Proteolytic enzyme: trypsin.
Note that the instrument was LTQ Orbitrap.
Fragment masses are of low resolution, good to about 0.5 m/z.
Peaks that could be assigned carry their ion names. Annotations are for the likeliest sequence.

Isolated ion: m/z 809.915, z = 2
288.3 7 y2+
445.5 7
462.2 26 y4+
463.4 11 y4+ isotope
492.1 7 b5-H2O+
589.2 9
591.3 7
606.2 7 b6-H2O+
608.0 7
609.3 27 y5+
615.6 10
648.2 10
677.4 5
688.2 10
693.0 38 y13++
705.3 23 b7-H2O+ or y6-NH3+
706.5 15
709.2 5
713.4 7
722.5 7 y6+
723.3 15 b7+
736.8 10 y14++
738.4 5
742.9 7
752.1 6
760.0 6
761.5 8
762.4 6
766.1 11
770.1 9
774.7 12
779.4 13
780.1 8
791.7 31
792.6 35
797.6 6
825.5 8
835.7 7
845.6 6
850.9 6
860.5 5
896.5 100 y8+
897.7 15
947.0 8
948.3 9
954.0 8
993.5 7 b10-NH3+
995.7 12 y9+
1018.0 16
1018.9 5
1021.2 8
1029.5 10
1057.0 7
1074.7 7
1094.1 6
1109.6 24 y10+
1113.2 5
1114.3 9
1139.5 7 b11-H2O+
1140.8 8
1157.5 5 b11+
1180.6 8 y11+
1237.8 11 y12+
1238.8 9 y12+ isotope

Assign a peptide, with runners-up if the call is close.
* FSFGANVSSLFSSLR (0.99)

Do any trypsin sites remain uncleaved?
No.

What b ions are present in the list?
b7 and b11.

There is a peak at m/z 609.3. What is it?
What appears at m/z 609.3 is y5+, namely the last 5 residues (FSSLR), charge 1+.